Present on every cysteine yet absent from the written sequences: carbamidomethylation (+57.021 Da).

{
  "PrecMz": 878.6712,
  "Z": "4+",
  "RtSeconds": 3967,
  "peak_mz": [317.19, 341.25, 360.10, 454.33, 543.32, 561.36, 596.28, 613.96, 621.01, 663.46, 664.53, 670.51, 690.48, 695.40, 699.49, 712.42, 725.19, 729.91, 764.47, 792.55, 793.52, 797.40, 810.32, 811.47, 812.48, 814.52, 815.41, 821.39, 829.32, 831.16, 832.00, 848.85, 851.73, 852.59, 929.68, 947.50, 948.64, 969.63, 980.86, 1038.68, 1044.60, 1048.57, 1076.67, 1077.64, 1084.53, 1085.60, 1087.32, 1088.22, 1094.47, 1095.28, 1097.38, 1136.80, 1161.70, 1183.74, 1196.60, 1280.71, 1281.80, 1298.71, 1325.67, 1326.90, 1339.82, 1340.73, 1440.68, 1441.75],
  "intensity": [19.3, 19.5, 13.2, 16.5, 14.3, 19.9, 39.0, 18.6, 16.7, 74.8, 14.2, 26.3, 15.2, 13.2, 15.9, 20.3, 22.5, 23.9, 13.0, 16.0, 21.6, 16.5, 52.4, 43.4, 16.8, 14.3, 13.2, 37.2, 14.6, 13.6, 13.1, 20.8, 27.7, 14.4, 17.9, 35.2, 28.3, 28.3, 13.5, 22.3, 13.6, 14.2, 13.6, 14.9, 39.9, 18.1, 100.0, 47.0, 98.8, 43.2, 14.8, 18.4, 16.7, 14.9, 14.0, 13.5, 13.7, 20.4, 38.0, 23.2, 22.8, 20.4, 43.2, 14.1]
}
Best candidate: unidentified
Observed mass: 3510.656 Da

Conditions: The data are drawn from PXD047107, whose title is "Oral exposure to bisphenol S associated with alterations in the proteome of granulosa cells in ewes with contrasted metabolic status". Species sampled: Ovis aries. The study examines how chronic oral bisphenol S exposure (0 or 50 µg/kg/day) affects the granulosa cell proteome of ewes on restricted or well-fed diets, in a 2x2 design with 4 pooled biological replicates per group. Sample details: strain: Ile-de-France; material: granulosa cells from preovulatory follicles; fraction: gel band 1. The proteins were cleaved with trypsin. The instrument used was LTQ Orbitrap Velos. Fragments were measured at unit resolution, so match them within 0.5 m/z.